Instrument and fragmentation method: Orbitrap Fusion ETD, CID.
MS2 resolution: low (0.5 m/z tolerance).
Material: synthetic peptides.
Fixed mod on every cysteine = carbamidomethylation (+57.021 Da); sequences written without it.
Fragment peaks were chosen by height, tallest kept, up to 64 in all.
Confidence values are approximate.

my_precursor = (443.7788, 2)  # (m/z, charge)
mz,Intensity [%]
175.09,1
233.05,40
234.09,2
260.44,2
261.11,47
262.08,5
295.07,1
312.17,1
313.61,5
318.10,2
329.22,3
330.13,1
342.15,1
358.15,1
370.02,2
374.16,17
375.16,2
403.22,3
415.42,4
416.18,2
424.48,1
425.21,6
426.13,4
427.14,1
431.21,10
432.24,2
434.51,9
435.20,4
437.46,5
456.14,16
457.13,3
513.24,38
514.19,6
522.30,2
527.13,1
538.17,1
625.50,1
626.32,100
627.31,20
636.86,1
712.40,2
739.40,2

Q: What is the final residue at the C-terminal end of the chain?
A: Arginine, R.

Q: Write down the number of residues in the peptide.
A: It contains 8 residues.

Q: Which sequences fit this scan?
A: FLLGPALR
Confidence: 99%
Other possibilities: none

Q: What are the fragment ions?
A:
y1: 175.09
a2: 233.05
b2: 261.11
y6++: 313.61
b3: 374.16
b3 isotope: 375.16
a4: 403.22
b4: 431.21
b4 isotope: 432.24
parent-H2O++: 434.51
y4: 456.14
y4 isotope: 457.13
y5: 513.24
y5 isotope: 514.19
y6: 626.32
y6 isotope: 627.31
b7: 712.40

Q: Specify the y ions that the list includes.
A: y1, y4, y5 and y6.